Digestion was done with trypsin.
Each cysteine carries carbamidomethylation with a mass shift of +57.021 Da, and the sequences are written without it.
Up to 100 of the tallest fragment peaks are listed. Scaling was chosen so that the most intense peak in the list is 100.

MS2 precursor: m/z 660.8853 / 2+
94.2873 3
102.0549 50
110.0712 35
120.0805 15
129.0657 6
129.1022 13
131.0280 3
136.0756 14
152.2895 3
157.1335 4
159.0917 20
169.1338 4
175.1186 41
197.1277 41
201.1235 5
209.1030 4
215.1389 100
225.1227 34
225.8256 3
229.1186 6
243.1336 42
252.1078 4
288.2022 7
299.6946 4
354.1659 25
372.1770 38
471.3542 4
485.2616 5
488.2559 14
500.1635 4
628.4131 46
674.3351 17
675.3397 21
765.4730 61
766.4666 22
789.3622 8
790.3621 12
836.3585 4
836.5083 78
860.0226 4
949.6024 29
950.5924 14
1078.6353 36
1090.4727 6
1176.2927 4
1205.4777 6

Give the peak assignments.
175.12,y1+ +R
288.20,y2+ +L
628.41,y5+ +NLI
765.47,y6+ +H
836.51,y7+ +A
1078.64,y9+ +EI
243.13,b2+ +EI
372.18,b3+ +E
485.26,b4+ +I
225.12,b2-H2O+
354.17,b3-H2O+
675.34,b6-H2O+
102.05,a1+
215.14,a2+
209.10,AH internal
252.11,HN internal
110.07,Imm-H

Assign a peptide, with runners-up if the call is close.
EIEIAHNLILR [very strong, 99%]

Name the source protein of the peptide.
DUF1882 domain-containing protein (DB721_00815, A0A1A9H603, Helicobacter pylori), residues 57 to 67 (shared; other genes: 24).

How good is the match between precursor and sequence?
The calculated m/z equals 660.8853; accordingly, the error equals -0.1 ppm.

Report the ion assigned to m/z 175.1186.
The ion y1+ accounts for m/z 175.1186: the last residue (R), charge 1+.

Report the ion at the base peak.
At m/z 215.1389: a2+, corresponding to the first 2 residues (EI), charge 1+, minus CO.